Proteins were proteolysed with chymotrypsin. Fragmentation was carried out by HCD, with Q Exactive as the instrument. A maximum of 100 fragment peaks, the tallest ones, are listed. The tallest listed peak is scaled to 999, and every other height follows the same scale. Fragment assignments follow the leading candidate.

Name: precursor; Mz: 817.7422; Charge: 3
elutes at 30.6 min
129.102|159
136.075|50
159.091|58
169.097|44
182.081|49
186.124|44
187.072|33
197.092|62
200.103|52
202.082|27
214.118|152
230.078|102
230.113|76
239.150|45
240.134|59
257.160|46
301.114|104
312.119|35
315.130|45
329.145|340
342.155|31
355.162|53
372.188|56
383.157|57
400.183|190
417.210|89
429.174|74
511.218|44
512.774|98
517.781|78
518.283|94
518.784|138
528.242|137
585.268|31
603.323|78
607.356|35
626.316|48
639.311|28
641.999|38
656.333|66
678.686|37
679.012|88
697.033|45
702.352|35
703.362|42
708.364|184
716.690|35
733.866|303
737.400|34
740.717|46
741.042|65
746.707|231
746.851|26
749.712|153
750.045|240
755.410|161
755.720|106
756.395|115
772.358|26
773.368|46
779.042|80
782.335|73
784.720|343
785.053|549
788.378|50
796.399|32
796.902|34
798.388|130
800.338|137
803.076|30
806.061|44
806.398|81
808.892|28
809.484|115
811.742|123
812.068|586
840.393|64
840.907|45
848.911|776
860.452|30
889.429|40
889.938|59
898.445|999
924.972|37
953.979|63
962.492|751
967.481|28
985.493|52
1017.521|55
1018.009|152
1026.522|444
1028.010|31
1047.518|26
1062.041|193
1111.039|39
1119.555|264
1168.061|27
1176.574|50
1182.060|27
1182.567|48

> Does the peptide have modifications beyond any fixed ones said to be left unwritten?
The answer is no.

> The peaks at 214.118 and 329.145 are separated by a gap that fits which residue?
The residue matching the gap of 115.027 is aspartate (D), residue mass 115.027.

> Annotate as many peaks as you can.
159.091,immonium W
186.124,a2
187.072,internal-DA
197.092,b2-NH3
200.103,internal-AQ
202.082,internal-ND-CO
214.118,b2
230.078,internal-ND
257.160,internal-QK
301.114,internal-NDA
312.119,b3-NH3
315.130,internal-DAQ
329.145,b3
342.155,y2
372.188,a4
383.157,b4-NH3
400.183,b4
429.174,internal-NDAQ
511.218,b5-NH3
512.774,y7^2+
528.242,b5
626.316,y4
639.311,b6-NH3
656.333,b6
708.364,y17^3+
733.866,y11^2+
737.400,b7-H2O
746.707,y18^3+
755.410,b7
784.720,y19^3+
785.053,y19^3+ iso1
798.388,y12^2+
811.742,precursor-H2O^3+
812.068,precursor-NH3^3+
840.393,y13-NH3^2+
848.911,y13^2+
889.938,y14-NH3^2+
898.445,y14^2+
953.979,y15-NH3^2+
962.492,y15^2+
967.481,b9-H2O
985.493,b9
1017.521,y16-H2O^2+
1018.009,y16-NH3^2+
1026.522,y16^2+
1062.041,y17^2+
1111.039,y18-NH3^2+
1119.555,y18^2+
1168.061,y19-NH3^2+
1176.574,y19^2+

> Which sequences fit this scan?
* VNDAQKVTEGQQERLERQHW [secure]